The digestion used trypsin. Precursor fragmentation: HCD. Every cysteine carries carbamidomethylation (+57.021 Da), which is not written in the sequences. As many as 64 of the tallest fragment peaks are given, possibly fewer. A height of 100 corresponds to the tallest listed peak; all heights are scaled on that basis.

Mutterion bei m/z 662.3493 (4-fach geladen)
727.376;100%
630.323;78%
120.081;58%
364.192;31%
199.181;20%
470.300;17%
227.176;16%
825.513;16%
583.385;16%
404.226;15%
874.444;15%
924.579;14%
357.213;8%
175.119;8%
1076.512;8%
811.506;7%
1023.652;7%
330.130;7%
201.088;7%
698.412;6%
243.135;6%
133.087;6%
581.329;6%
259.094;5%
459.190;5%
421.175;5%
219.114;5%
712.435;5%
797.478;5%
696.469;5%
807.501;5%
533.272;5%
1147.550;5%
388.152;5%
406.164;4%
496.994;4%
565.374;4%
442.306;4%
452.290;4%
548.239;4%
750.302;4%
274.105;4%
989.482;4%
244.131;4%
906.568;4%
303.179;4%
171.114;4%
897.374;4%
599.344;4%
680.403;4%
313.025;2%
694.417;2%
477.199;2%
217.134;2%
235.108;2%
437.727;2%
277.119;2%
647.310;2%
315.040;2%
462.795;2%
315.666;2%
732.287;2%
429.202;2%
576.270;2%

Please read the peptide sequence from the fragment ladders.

The precursor at m/z 662.3493, charge 4+, has a neutral mass of 2645.368 Da.

The y series is read from the C-terminus and starts from water plus a proton (19.018):
y1 175.119: +156.101 = R
y2 303.179: +128.060 = Q
y3 404.226: +101.047 = T
y4 533.272: +129.046 = E
y5 630.323: +97.051 = P
y6 727.376: +97.053 = P
y7 874.444: +147.068 = F
y8 989.482: +115.038 = D
y9 1076.512: +87.030 = S
y10 1147.550: +71.038 = A
Last y ion to whole peptide (MH+): 1498.83 = a stretch of undetermined residues

The b ions, taken from the N-terminus, build up from a proton (1.007):
b2 227.176: +226.169 = a gap consistent with L/I + L/I
b? 470.300: +243.124 = possibly D + K, or R + S
b? 583.385: +113.085 = L/I
b? 696.469: +113.084 = L/I
b? 825.513: +129.044 = E
b? 924.579: +99.066 = V
b? 1023.652: +99.073 = V

The complement of y 1147.550 lies 476.18 from b 1023.652: a stretch of undetermined residues

Combined: [gap 226.169][gap 243.124]LLEVV[gap 476.18]ASDFPPETQR. These steps give only the mass of each gap. Read L as L or I.

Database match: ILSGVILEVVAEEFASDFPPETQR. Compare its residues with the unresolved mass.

The gap of 226.169 is IL, calculated 226.168.
The gap of 243.124 is SGV, calculated 243.122.
The gap of 476.18 is AEEF, calculated 476.191.
The whole peptide comes to 2645.359 Da, against 2645.368 measured.

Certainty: secure, 99%
Explained peaks: 175.119 [y1 +R] | 303.179 [y2 +Q] | 404.226 [y3 +T] | 533.272 [y4 +E] | 630.323 [y5 +P] | 315.666 [y5^2] | 727.376 [y6 +P] | 364.192 [y6^2] | 874.444 [y7 +F] | 437.727 [y7^2] | 989.482 [y8 +D] | 1076.512 [y9 +S] | 1147.550 [y10 +A] | 227.176 [b2 +IL] | 470.300 [b5 +SGV] | 583.385 [b6 +I] | 696.469 [b7 +L] | 825.513 [b8 +E] | 924.579 [b9 +V] | 1023.652 [b10 +V] | 452.290 [b5-H2O] | 565.374 [b6-H2O] | 807.501 [b8-H2O] | 906.568 [b9-H2O] | 199.181 [a2] | 442.306 [a5] | 171.114 [internal-VA] | 201.088 [internal-AE] | 219.114 [internal-FA] | 243.135 [internal-LE] | 244.131 [internal-SGV] | 259.094 [internal-EE] | 274.105 [internal-ASD] | 277.119 [internal-EF] | 330.130 [internal-AEE] | 357.213 [internal-LSGV] | 388.152 [internal-EEF-H2O] | 406.164 [internal-EEF] | 421.175 [internal-FASD] | 429.202 [internal-VAEE] | 477.199 [internal-AEEF] | 120.081 [F immonium]